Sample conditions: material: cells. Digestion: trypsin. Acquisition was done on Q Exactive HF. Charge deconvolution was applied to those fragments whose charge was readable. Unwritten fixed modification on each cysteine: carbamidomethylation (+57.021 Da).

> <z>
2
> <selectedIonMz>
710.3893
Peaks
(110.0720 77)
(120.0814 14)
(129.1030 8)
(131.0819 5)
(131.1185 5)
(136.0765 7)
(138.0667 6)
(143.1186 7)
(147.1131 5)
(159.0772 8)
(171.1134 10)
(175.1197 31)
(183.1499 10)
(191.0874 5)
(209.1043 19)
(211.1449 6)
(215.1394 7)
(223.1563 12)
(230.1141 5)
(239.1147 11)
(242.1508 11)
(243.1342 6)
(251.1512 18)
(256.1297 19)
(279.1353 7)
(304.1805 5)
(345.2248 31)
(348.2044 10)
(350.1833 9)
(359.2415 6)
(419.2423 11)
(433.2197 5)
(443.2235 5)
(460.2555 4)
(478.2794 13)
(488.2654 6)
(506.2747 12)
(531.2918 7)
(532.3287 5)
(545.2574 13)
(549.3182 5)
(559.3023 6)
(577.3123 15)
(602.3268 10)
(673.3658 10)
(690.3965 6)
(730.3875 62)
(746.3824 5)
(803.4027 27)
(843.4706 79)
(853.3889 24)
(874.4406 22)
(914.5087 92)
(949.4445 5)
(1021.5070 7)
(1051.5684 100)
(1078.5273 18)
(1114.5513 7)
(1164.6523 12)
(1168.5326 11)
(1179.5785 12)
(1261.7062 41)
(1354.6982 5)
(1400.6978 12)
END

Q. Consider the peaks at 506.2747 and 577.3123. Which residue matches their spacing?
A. It works out to 71.0376, which fits alanine (A) (residue mass 71.0371).

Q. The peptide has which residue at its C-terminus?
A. Arginine (R)

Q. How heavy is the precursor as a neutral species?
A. The calculation (m/z − 1.00728) × 2 returns 1418.764 Da.

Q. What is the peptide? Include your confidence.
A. {"SAPLHALGAAADAVR": 0.99}

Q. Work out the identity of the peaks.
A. imm. H 110.0720; a2 131.0819; internal LG-CO 143.1186; b2 159.0772; internal LG 171.1134; y1 175.1197; internal PL-CO 183.1499; internal HA 209.1043; internal PL 211.1449; internal LH-CO 223.1563; internal ALG 242.1508; internal LH 251.1512; b3 256.1297; y3 345.2248; internal PLH 348.2044; internal APLH 419.2423; y4-NH3 443.2235; y4 460.2555; a5 478.2794; b5-H2O 488.2654; b5 506.2747; y5 531.2918; internal PLHAL 532.3287; a6 549.3182; b6-H2O 559.3023; b6 577.3123; y6 602.3268; y7 673.3658; b7 690.3965; y8 730.3875; y9 843.4706; y10 914.5087; y11 1051.5684; y12 1164.6523; y13 1261.7062

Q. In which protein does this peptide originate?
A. Cyclic dehypoxanthine futalosine synthase (mqnE2, A0ABY3Z4A0), residues 31 to 45.

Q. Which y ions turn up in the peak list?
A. y1, y3, y4, y5, y6, y7, y8, y9, y10, y11, y12 and y13.

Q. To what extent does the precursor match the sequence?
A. That is an error of +0.7 ppm, since the calculated m/z is 710.3888.